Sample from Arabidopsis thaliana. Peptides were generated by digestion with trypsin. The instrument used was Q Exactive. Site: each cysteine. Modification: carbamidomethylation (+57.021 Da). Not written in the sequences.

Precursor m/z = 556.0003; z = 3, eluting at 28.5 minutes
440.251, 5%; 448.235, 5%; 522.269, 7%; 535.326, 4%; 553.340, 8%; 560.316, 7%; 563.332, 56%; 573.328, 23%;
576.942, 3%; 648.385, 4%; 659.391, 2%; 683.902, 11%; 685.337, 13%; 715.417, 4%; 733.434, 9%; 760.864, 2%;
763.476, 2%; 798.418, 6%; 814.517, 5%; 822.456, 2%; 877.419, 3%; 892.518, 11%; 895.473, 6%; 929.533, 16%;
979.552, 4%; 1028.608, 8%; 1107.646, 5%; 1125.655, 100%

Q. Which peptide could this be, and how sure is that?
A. TVVAAVPVDKLPLESK - very strong, 99%

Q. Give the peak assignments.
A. 440.251 int PVDK, 553.340 int PVDKL, 563.332 y10²⁺, 573.328 y5, 648.385 y12²⁺, 683.902 y13²⁺, 733.434 y14²⁺, 814.517 y7, 929.533 y8, 1028.608 y9, 1107.646 y10-H2O, 1125.655 y10

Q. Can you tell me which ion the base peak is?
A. m/z 1125.655 corresponds to y10, i.e. the last 10 residues (PVDKLPLESK), charge 1+.

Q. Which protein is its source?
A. Large ribosomal subunit protein cL37 (PSRP5, Q9LER7), residues 83 to 98; the same sequence is also encoded elsewhere (other genes: 1).